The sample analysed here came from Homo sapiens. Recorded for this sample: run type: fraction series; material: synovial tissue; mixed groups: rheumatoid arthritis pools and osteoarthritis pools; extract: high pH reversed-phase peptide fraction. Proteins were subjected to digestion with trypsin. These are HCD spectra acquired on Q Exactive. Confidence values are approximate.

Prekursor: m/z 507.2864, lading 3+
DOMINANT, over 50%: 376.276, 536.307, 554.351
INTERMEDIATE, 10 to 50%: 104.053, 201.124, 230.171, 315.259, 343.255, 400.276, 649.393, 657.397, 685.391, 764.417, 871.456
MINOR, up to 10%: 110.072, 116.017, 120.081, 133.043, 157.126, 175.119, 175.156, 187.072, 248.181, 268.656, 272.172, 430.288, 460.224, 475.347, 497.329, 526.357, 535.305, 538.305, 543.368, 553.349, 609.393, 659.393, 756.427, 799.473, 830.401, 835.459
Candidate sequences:
1. (+229.16)-LGPGMADIC(+57.02)K(+229.16) (0.99)
Modified residues: a TMT 6/10/11-plex tag on the N-terminus, carbamidomethylation on C9 and a TMT 6/10/11-plex tag on K10
Cleavages seen: 9 of 9
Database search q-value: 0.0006
Source protein: Prosaposin (PSAP, P07602)
Protein's organism: Homo sapiens
Peaks accounted for: 104.05 is immonium M, 133.04 is immonium C(cam), 187.07 is int AD, 230.17 is tag ion, 268.66 is y2(2+), 315.26 is a1, 343.26 is b1, 376.28 is y1, 400.28 is b2, 497.33 is b3, 526.36 is a4, 536.31 is y2, 554.35 is b4, 649.39 is y3, 657.40 is a5, 685.39 is b5, 756.43 is b6, 764.42 is y4, 835.46 is y5, 871.46 is b7